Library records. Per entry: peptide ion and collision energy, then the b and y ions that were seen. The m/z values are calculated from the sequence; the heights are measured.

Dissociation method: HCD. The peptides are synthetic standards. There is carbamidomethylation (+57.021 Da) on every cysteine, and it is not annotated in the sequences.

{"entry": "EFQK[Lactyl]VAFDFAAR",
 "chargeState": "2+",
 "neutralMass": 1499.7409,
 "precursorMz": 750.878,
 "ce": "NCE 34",
 "peaks": [[175.119,28,"y1"],[246.156,5,"y2"],[277.118,5,"b2"],[317.193,5,"y3"],[405.177,9,"b3"],[464.262,33,"y4"],[579.289,14,"y5"],[605.293,8,"b4"],[704.361,3,"b5"],[726.357,27,"y6"],[797.394,100,"y7"],[896.462,72,"y8"],[922.467,6,"b7"],[1096.579,38,"y9"],[1224.637,7,"y10"]]}

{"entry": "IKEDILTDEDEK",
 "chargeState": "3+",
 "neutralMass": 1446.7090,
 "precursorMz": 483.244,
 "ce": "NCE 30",
 "peaks": [[147.113,7,"y1"],[242.186,6,"b2"],[243.632,5,"b4++"],[276.155,26,"y2"],[300.174,1,"b5++"],[318.130,1,"y5++"],[368.653,6,"y6++"],[371.229,3,"b3"],[391.182,11,"y3"],[486.256,32,"b4"],[520.225,20,"y4"],[599.340,51,"b5"],[635.252,39,"y5"],[667.820,2,"y11++"],[712.424,7,"b6"],[736.300,100,"y6"],[849.384,10,"y7"]]}

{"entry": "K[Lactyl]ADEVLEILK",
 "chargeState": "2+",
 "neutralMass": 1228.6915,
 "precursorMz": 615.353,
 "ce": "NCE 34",
 "peaks": [[147.113,29,"y1"],[260.197,31,"y2"],[272.160,33,"b2"],[364.695,1,"b6++"],[373.281,24,"y3"],[387.187,34,"b3"],[502.324,23,"y4"],[516.230,15,"b4"],[615.298,9,"b5"],[615.408,25,"y5"],[714.476,22,"y6"],[728.383,7,"b6"],[843.519,19,"y7"],[857.425,13,"b7"],[958.546,100,"y8"],[970.509,2,"b8"],[1029.583,62,"y9"]]}

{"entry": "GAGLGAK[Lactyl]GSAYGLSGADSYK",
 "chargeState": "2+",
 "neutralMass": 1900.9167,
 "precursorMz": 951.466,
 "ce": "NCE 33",
 "peaks": [[129.066,3,"b2"],[147.113,17,"y1"],[186.087,21,"b3"],[299.171,13,"b4"],[310.176,9,"y2"],[356.193,8,"b5"],[397.208,18,"y3"],[427.230,8,"b6"],[512.235,17,"y4"],[583.272,10,"y5"],[627.346,5,"b7"],[640.294,29,"y6"],[727.326,48,"y7"],[738.354,3,"y14++"],[840.410,13,"y8"],[887.436,2,"y18++"],[897.431,60,"y9"],[1060.495,42,"y10"],[1131.532,25,"y11"],[1218.564,27,"y12"],[1275.585,100,"y13"],[1475.701,31,"y14"],[1546.738,12,"y15"],[1603.760,26,"y16"]]}

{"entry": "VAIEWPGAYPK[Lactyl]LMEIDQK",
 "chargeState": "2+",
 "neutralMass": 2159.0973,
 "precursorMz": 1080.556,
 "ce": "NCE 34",
 "peaks": [[147.113,7,"y1"],[171.113,28,"b2"],[275.171,14,"y2"],[284.197,35,"b3"],[390.198,13,"y3"],[413.239,32,"b4"],[503.282,15,"y4"],[587.313,9,"y9++"],[599.319,13,"b5"],[632.325,17,"y5"],[668.844,4,"y10++"],[696.372,5,"b6"],[763.365,18,"y6"],[781.400,12,"y13++"],[876.450,23,"y7"],[1076.566,8,"y8"],[1173.618,100,"y9"],[1336.682,22,"y10"],[1407.719,6,"y11"],[1464.740,13,"y12"],[1561.793,85,"y13"]]}

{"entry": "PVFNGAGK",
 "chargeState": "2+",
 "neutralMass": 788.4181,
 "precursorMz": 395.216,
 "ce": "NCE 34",
 "peaks": [[147.113,91,"y1"],[197.128,100,"b2"],[204.134,2,"y2"],[275.171,2,"y3"],[332.193,2,"y4"],[344.197,1,"b3"],[446.236,2,"y5"],[692.373,1,"y7"]]}

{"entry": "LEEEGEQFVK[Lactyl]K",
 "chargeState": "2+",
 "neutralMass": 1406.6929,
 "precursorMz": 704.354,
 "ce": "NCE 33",
 "peaks": [[147.113,41,"y1"],[243.134,100,"b2"],[347.229,89,"y2"],[372.177,21,"b3"],[446.297,36,"y3"],[501.219,6,"b4"],[558.241,6,"b5"],[593.366,27,"y4"],[721.424,21,"y5"],[850.467,12,"y6"],[907.488,63,"y7"],[1036.531,33,"y8"],[1165.573,52,"y9"],[1294.616,10,"y10"]]}

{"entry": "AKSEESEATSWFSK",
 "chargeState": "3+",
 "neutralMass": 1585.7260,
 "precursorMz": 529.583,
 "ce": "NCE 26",
 "peaks": [[147.113,10,"y1"],[200.139,21,"b2"],[234.145,22,"y2"],[284.150,1,"y4++"],[287.171,1,"b3"],[316.648,5,"b6++"],[327.666,8,"y5++"],[378.190,19,"y6++"],[381.169,11,"b7++"],[381.213,30,"y3"],[413.708,6,"y7++"],[416.214,6,"b4"],[416.688,6,"b8++"],[467.212,6,"b9++"],[545.257,22,"b5"],[567.293,49,"y4"],[632.289,23,"b6"],[654.325,99,"y5"],[677.302,1,"b12++"],[755.372,100,"y6"],[761.331,66,"b7"],[826.409,62,"y7"],[832.368,34,"b8"],[933.416,6,"b9"],[955.452,8,"y8"],[1020.448,3,"b10"]]}

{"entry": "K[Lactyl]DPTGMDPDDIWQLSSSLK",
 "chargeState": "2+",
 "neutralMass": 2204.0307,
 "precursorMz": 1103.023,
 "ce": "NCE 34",
 "peaks": [[147.113,11,"y1"],[260.197,7,"y2"],[316.150,39,"b2"],[347.229,8,"y3"],[413.203,14,"b3"],[434.261,15,"y4"],[514.251,5,"b4"],[521.293,39,"y5"],[571.272,9,"b5"],[634.377,28,"y6"],[694.856,5,"y12++"],[702.313,13,"b6"],[762.436,22,"y7"],[817.340,4,"b7"],[945.451,20,"y17++"],[948.515,44,"y8"],[1061.599,18,"y9"],[1176.626,11,"y10"],[1291.653,7,"y11"],[1388.706,100,"y12"],[1503.733,30,"y13"],[1634.773,9,"y14"],[1691.795,20,"y15"],[1792.842,4,"y16"],[1889.895,5,"y17"]]}

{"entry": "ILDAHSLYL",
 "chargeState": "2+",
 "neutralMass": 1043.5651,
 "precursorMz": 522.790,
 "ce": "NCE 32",
 "peaks": [[132.102,74,"y1"],[227.175,33,"b2"],[295.165,56,"y2"],[319.169,11,"b6++"],[342.202,8,"b3"],[375.711,3,"b7++"],[550.298,22,"b5"],[632.340,17,"y5"],[637.330,100,"b6"],[703.377,12,"y6"],[750.414,67,"b7"],[818.404,58,"y7"],[913.478,35,"b8"],[931.488,50,"y8"]]}

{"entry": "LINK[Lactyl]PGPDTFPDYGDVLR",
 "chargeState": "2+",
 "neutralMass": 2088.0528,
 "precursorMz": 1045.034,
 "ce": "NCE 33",
 "peaks": [[175.119,29,"y1"],[227.175,51,"b2"],[288.203,13,"y2"],[341.218,43,"b3"],[387.271,47,"y3"],[502.298,11,"y4"],[541.334,46,"b4"],[559.320,11,"y5"],[649.307,4,"y11++"],[697.833,4,"y12++"],[722.383,89,"y6"],[774.870,27,"y14++"],[837.410,5,"y7"],[874.928,4,"y15++"],[934.463,100,"y8"],[1081.531,24,"y9"],[1182.579,42,"y10"],[1297.606,6,"y11"],[1394.659,22,"y12"],[1451.680,23,"y13"],[1548.733,100,"y14"]]}

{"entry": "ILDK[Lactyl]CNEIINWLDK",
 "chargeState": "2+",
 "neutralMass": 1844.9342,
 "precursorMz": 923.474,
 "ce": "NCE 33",
 "peaks": [[147.113,49,"y1"],[227.175,50,"b2"],[262.140,70,"y2"],[342.202,34,"b3"],[375.224,68,"y3"],[542.318,17,"b4"],[561.303,61,"y4"],[675.346,100,"y5"],[788.430,98,"y6"],[901.514,48,"y7"],[1030.557,28,"y8"],[1144.600,52,"y9"]]}